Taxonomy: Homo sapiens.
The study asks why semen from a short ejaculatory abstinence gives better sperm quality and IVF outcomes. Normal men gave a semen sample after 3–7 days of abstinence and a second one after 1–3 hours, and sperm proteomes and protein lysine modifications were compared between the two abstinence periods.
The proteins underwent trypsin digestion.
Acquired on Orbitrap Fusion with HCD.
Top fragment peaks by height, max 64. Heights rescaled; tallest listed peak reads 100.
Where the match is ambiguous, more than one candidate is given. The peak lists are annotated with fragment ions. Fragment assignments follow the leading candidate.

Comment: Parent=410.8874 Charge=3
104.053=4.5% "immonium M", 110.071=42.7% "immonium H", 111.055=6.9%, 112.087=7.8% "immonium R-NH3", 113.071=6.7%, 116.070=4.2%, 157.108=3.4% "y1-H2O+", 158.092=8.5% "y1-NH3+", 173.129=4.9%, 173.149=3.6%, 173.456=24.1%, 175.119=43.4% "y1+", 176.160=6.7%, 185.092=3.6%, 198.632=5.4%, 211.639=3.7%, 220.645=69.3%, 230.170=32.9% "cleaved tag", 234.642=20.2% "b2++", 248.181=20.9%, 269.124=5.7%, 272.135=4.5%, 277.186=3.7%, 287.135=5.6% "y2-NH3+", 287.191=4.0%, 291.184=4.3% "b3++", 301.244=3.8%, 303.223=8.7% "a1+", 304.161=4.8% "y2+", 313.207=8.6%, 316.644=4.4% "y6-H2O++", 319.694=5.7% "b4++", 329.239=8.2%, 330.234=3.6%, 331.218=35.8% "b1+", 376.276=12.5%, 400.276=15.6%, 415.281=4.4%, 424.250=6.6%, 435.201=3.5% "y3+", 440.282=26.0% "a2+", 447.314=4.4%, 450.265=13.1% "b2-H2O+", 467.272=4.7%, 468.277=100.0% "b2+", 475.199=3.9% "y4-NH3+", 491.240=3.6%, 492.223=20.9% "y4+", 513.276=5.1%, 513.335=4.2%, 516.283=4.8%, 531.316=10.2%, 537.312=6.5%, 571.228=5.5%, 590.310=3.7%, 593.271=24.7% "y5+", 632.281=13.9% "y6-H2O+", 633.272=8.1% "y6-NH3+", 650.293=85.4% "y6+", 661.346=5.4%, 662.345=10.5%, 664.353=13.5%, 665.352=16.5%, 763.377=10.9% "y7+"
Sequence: (+229.16)-THLGTGMER
Confidence: 99%
Formula: C48[13C]4H88N15[15N]O16S
Calculated monoisotopic mass: 1229.6389 Da
Explained intensity: 62%
Bond coverage: 8 of 8
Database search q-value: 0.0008
Protein match: Focal adhesion kinase 1 (PTK2, Q05397)
Residues: 20-28
Protein's organism: Homo sapiens
Neutral mass: 1229.640 Da
Order not fixed by the main ion series: none